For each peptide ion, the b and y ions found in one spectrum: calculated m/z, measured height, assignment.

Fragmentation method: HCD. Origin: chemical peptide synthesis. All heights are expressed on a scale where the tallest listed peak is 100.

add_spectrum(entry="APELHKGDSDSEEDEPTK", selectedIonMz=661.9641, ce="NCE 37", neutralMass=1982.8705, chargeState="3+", ions=[(147.113, 29, "y1"), (169.097, 24, "b2"), (248.160, 23, "y2"), (298.140, 21, "b3"), (345.213, 100, "y3"), (474.256, 22, "y4"), (589.283, 21, "y5"), (718.325, 27, "y6"), (718.805, 16, "y13²⁺"), (787.334, 25, "y14²⁺"), (843.876, 12, "y15²⁺"), (847.368, 13, "y7"), (908.398, 17, "y16²⁺"), (934.400, 20, "y8"), (956.924, 10, "y17²⁺"), (1136.459, 10, "y10"), (1308.507, 22, "y12"), (1436.602, 9, "y13")])

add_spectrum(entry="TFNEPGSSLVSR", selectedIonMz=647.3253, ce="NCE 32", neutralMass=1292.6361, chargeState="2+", ions=[(175.119, 3, "y1"), (249.123, 16, "b2"), (262.151, 4, "y2"), (361.219, 2, "y3"), (363.166, 10, "b3"), (401.725, 11, "y8²⁺"), (474.303, 3, "y4"), (492.209, 5, "b4"), (561.336, 4, "y5"), (648.367, 3, "y6"), (705.389, 10, "y7"), (802.442, 100, "y8"), (931.484, 10, "y9"), (1045.527, 21, "y10")])

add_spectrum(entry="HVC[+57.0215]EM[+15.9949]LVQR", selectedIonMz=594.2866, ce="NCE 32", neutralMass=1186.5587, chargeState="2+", ions=[(175.119, 13, "y1"), (237.135, 100, "b2"), (303.178, 5, "y2"), (337.125, 1, "b5²⁺"), (397.165, 3, "b3"), (402.246, 4, "y3"), (476.223, 3, "y7²⁺"), (515.330, 5, "y4"), (525.757, 2, "y8²⁺"), (662.365, 4, "y5"), (673.243, 2, "b5"), (786.327, 4, "b6"), (791.408, 9, "y6"), (885.396, 4, "b7"), (951.439, 72, "y7"), (1013.454, 1, "b8"), (1050.507, 21, "y8")])

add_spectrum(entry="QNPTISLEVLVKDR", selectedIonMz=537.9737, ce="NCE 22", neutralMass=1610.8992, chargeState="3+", ions=[(175.119, 2, "y1"), (243.109, 20, "b2"), (290.146, 1, "y2"), (315.700, 1, "y5²⁺"), (365.235, 3, "y6²⁺"), (418.241, 2, "y3"), (429.756, 3, "y7²⁺"), (486.298, 3, "y8²⁺"), (517.309, 5, "y4"), (529.814, 49, "y9²⁺"), (554.293, 1, "b5"), (586.356, 13, "y10²⁺"), (630.393, 3, "y5"), (636.880, 9, "y11²⁺"), (685.406, 100, "y12²⁺"), (719.401, 1, "b13²⁺"), (729.462, 1, "y6"), (742.428, 4, "y13²⁺"), (754.409, 1, "b7"), (858.504, 1, "y7"), (883.452, 1, "b8"), (971.588, 1, "y8"), (1058.620, 1, "y9")])

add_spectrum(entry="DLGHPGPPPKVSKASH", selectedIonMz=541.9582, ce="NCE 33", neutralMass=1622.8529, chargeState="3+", ions=[(156.077, 52, "y1"), (212.103, 1, "b4²⁺"), (229.118, 6, "b2"), (243.109, 12, "y2"), (265.140, 1, "y5²⁺"), (286.140, 2, "b3"), (289.140, 2, "b6²⁺"), (314.146, 7, "y3"), (314.674, 6, "y6²⁺"), (337.666, 14, "b7²⁺"), (378.722, 1, "y7²⁺"), (386.193, 15, "b8²⁺"), (423.199, 32, "b4"), (427.248, 5, "y8²⁺"), (434.719, 2, "b9²⁺"), (442.241, 4, "y4"), (475.775, 12, "y9²⁺"), (498.767, 2, "b10²⁺"), (520.251, 2, "b5"), (524.301, 28, "y10²⁺"), (529.273, 18, "y5"), (548.301, 3, "b11²⁺"), (552.812, 13, "y11²⁺"), (577.273, 15, "b6"), (591.817, 1, "b12²⁺"), (601.338, 100, "y12²⁺"), (628.341, 17, "y6"), (655.864, 1, "b13²⁺"), (669.867, 2, "y13²⁺"), (674.326, 8, "b7"), (691.383, 1, "b14²⁺"), (698.378, 10, "y14²⁺"), (734.899, 3, "b15²⁺"), (756.436, 5, "y7"), (771.378, 3, "b8"), (853.489, 11, "y8"), (950.542, 6, "y9"), (996.526, 2, "b10"), (1047.595, 3, "y10"), (1104.616, 1, "y11"), (1201.669, 1, "y12")])

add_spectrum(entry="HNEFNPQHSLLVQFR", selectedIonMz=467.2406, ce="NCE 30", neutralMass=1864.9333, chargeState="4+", ions=[(175.119, 21, "y1"), (225.627, 2, "y3²⁺"), (252.109, 27, "b2"), (275.161, 2, "y4²⁺"), (322.187, 32, "y2"), (381.152, 40, "b3"), (450.246, 100, "y3"), (500.290, 11, "y8²⁺"), (502.720, 18, "b8²⁺"), (528.220, 23, "b4"), (546.236, 45, "b9²⁺"), (549.314, 56, "y4"), (602.778, 33, "b10²⁺"), (612.846, 19, "y10²⁺"), (642.263, 16, "b5"), (659.320, 23, "b11²⁺"), (662.398, 24, "y5"), (669.867, 2, "y11²⁺"), (775.482, 7, "y6"), (862.515, 12, "y7"), (867.374, 9, "b7"), (999.573, 11, "y8")])

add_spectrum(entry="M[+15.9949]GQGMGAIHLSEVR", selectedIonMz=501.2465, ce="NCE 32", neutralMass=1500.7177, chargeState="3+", ions=[(175.119, 16, "y1"), (205.064, 16, "b2"), (274.187, 54, "y2"), (333.123, 12, "b3"), (370.706, 74, "y6²⁺"), (403.230, 4, "y3"), (427.248, 13, "y7²⁺"), (462.767, 10, "y8²⁺"), (490.262, 63, "y4"), (491.277, 60, "y9²⁺"), (556.798, 22, "y10²⁺"), (585.308, 65, "y11²⁺"), (603.346, 100, "y5"), (649.338, 3, "y12²⁺"), (677.848, 15, "y13²⁺"), (740.405, 84, "y6"), (853.489, 19, "y7"), (981.548, 18, "y9"), (1169.609, 4, "y11")])

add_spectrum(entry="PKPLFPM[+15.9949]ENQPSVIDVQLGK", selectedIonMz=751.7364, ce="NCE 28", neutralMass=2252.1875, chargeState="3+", ions=[(147.113, 7, "y1"), (159.113, 1, "y3²⁺"), (204.134, 17, "y2"), (226.155, 49, "b2"), (317.218, 14, "y3"), (323.208, 1, "b3"), (414.228, 3, "b7²⁺"), (436.292, 8, "b4"), (445.277, 15, "y4"), (478.749, 4, "b8²⁺"), (528.308, 73, "y10²⁺"), (535.771, 18, "b9²⁺"), (544.345, 10, "y5"), (583.360, 45, "b5"), (599.800, 55, "b10²⁺"), (648.326, 3, "b11²⁺"), (659.372, 28, "y6"), (680.413, 4, "b6"), (691.842, 7, "b12²⁺"), (741.376, 9, "b13²⁺"), (772.456, 44, "y7"), (797.919, 1, "b14²⁺"), (835.925, 31, "y15²⁺"), (855.432, 6, "b15²⁺"), (871.525, 18, "y8"), (904.966, 2, "b16²⁺"), (909.459, 9, "y16²⁺"), (956.491, 6, "b8"), (958.557, 23, "y9"), (1014.527, 12, "y18²⁺"), (1055.609, 100, "y10"), (1070.534, 10, "b9"), (1183.668, 3, "y11"), (1198.593, 18, "b10"), (1426.754, 2, "y13")])

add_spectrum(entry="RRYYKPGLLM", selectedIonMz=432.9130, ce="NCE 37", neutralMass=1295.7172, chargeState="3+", ions=[(150.058, 87, "y1"), (157.108, 10, "b2²⁺"), (263.142, 17, "y2"), (384.219, 31, "b5²⁺"), (461.256, 48, "b7²⁺"), (517.798, 100, "b8²⁺"), (574.340, 19, "b9²⁺"), (639.336, 39, "b4"), (767.431, 10, "b5"), (921.505, 11, "b7")])

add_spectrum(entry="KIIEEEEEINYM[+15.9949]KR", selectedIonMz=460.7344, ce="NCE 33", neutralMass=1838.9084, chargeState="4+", ions=[(175.119, 72, "y1"), (242.186, 26, "b2"), (242.660, 3, "b4²⁺"), (280.818, 3, "y6³⁺"), (303.214, 27, "y2"), (307.160, 19, "y4²⁺"), (355.270, 80, "b3"), (364.181, 85, "y5²⁺"), (420.723, 83, "y6²⁺"), (450.249, 36, "y3"), (484.313, 52, "b4"), (485.245, 65, "y7²⁺"), (549.766, 65, "y8²⁺"), (613.313, 60, "y4"), (614.287, 29, "y9²⁺"), (678.809, 6, "y10²⁺"), (727.356, 100, "y5"), (742.398, 23, "b6"), (840.440, 27, "y6"), (969.482, 8, "y7")])

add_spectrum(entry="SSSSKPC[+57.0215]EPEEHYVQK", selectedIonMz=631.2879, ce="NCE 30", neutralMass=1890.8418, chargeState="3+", ions=[(147.113, 29, "y1"), (175.071, 36, "b2"), (275.171, 9, "y2"), (337.685, 12, "y5²⁺"), (374.240, 9, "y3"), (515.254, 58, "y8²⁺"), (537.303, 14, "y4"), (674.362, 15, "y5"), (678.280, 13, "b12²⁺"), (708.317, 100, "y11²⁺"), (759.812, 15, "b13²⁺"), (772.364, 24, "y12²⁺"), (803.405, 11, "y6"), (809.346, 18, "b14²⁺"), (815.880, 22, "y13²⁺"), (859.396, 64, "y14²⁺"), (863.356, 24, "b8"), (873.375, 14, "b15²⁺"), (1029.500, 30, "y8")])

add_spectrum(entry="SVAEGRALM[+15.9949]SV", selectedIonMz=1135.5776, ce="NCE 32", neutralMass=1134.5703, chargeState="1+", ions=[(258.145, 9, "b3"), (444.209, 10, "b5"), (600.310, 92, "b6"), (671.347, 24, "b7"), (749.397, 100, "y7"), (784.431, 22, "b8"), (931.467, 16, "b9")])

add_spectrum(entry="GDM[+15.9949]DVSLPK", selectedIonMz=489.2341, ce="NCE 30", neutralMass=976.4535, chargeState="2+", ions=[(147.113, 11, "y1"), (173.056, 9, "b2"), (244.166, 100, "y2"), (320.091, 10, "b3"), (357.250, 11, "y3"), (403.210, 17, "y7²⁺"), (435.118, 8, "b4"), (444.282, 33, "y4"), (460.723, 3, "y8²⁺"), (534.186, 3, "b5"), (543.350, 18, "y5"), (621.218, 2, "b6"), (658.377, 40, "y6"), (734.303, 2, "b7"), (805.412, 14, "y7")])

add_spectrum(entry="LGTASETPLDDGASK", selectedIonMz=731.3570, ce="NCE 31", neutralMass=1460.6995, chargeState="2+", ions=[(147.113, 12, "y1"), (171.113, 18, "b2"), (234.145, 12, "y2"), (272.160, 28, "b3"), (343.198, 7, "b4"), (362.203, 19, "y4"), (430.230, 3, "b5"), (452.225, 6, "y9²⁺"), (477.230, 16, "y5"), (592.257, 14, "y6"), (660.320, 6, "b7"), (802.394, 100, "y8"), (903.442, 46, "y9"), (1032.484, 25, "y10"), (1119.516, 48, "y11"), (1190.554, 13, "y12")])